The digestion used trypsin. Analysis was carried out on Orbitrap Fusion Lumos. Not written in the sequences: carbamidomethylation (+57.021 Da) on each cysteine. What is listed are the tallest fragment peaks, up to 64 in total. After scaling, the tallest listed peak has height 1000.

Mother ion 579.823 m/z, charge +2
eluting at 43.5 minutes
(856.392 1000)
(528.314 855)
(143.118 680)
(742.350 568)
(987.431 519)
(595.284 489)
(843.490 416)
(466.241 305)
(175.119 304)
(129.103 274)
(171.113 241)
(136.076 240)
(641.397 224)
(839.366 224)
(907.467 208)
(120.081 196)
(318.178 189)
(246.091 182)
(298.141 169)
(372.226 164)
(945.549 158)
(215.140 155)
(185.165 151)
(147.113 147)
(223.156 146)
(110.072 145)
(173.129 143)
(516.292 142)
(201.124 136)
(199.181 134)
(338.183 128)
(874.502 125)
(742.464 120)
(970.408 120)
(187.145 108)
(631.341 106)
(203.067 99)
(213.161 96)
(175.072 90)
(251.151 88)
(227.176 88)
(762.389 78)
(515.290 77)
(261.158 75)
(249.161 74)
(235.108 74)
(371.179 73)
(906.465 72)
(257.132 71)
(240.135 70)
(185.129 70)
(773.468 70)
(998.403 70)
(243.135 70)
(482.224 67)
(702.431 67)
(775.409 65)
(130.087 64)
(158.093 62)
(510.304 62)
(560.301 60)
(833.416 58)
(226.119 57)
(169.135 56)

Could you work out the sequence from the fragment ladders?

The 2+ precursor ion, m/z 579.823, has neutral mass 1157.631 Da.

y ions in order from the C-terminus, measured from water plus a proton (19.018):
y1 147.113: +128.095 = K
y? 261.158: +114.045 = tentatively N, or G + G
y? 318.178: +57.020 = G
y? 528.314: +210.136 = maybe L/I + P; order not shown
y? 641.397: +113.083 = L/I
y? 843.490: +202.093 = maybe A + M, or T + T; order not shown
Gap from the last y ion to MH+: 315.15 = a stretch of undetermined residues

From the N-terminus, the b series, with one proton (1.007) as its origin:
b2 203.067: +202.060 = maybe A + M, or D + S; order not shown
b? 631.341: +428.274 = a stretch of undetermined residues

From b 203.067, y 843.490 and the neutral mass: 113.09 = L/I

Together the steps give {202.060}L{202.093}L{210.136}G{114.045}K, with each open stretch written as its mass. Mass does not tell L from I, so L stands for either.

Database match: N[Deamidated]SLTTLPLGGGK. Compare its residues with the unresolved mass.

- N[Deamidated]S: calculated 202.059, observed 202.060
- TT: calculated 202.095, observed 202.093
- PL: calculated 210.137, observed 210.136
- GG: calculated 114.043, observed 114.045
The whole peptide comes to 1157.629 Da, against 1157.631 measured.

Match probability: 98%
Annotation:
528.314: y6
843.490: y9
129.103: y1-H2O
641.397: y7
318.178: y4
298.141: b3-H2O
147.113: y1
631.341: b6
203.067: b2
175.072: a2
261.158: y3
130.087: y1-NH3